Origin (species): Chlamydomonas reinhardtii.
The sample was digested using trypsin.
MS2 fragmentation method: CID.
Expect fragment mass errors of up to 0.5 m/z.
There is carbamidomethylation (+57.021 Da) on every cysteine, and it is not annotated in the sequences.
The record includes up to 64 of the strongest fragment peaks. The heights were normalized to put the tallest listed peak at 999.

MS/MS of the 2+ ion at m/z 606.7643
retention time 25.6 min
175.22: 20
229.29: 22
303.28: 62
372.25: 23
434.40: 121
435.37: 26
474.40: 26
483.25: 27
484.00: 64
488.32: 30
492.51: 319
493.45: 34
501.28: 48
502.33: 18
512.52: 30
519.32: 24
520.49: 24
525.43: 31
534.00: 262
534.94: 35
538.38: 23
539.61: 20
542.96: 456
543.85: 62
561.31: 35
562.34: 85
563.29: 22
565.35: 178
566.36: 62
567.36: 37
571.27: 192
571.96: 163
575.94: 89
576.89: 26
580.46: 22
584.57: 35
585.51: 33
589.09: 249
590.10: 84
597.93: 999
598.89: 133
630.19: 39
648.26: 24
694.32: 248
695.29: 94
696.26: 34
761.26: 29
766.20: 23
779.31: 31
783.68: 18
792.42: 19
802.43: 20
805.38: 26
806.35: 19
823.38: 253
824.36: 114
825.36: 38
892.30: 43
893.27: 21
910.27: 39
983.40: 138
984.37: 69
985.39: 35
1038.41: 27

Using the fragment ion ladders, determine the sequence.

The precursor at m/z 606.7643 with charge 2+ has a neutral mass of 1211.514 Da.

y-ion series, C-terminus onward, starting at 19.018 (water plus a proton):
y1 175.22: +156.20 = R
y2 303.28: +128.06 = K/Q
y3 434.40: +131.12 = M
y4 565.35: +130.95 = M
y5 694.32: +128.97 = E
y6 823.38: +129.06 = E
y7 983.40: +160.02 = C(+57.02)
Gap from the last y ion to MH+: 229.12 = a gap that may be D + N, or K/Q + T (this step gives no order)

Here is the b series, read from the N-terminus and starting from a proton (1.007):
b ion 519.32: +518.31 = a gap of unknown composition
b ion 648.26: +128.94 = E
b ion 779.31: +131.05 = M
b ion 910.27: +130.96 = M
b ion 1038.41: +128.14 = K/Q
Taking water and the last b ion from MH+ leaves 156.10 = R

Together the steps give [229.12]CEEMM(K/Q)R, with each open stretch written as its mass.

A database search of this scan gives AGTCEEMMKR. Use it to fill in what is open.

AGT weighs 229.106, for the gap of 229.12.
The peptide's calculated mass is 1211.510 Da.

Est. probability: 0.99
Fragment ions:
m/z 597.93: prec-H2O++
m/z 542.96: y8++
m/z 492.51: y7++
m/z 823.38: y6
m/z 694.32: y5
m/z 571.27: y9++
m/z 565.35: y4
m/z 983.40: y7
m/z 434.40: y3
m/z 824.36: y6 isotope
m/z 695.29: y5 isotope
m/z 562.34: y9-H2O++
m/z 984.37: y7 isotope
m/z 303.28: y2
m/z 566.36: y4 isotope
m/z 501.28: b5-H2O
m/z 892.30: b8-H2O
m/z 910.27: b8
m/z 630.19: b6-H2O
m/z 779.31: b7
m/z 761.26: b7-H2O
m/z 1038.41: b9
m/z 435.37: y3 isotope
m/z 805.38: y6-H2O
m/z 519.32: b5
m/z 648.26: b6
m/z 372.25: b4-H2O
m/z 893.27: b8-H2O isotope
m/z 175.22: y1
m/z 502.33: b5-H2O isotope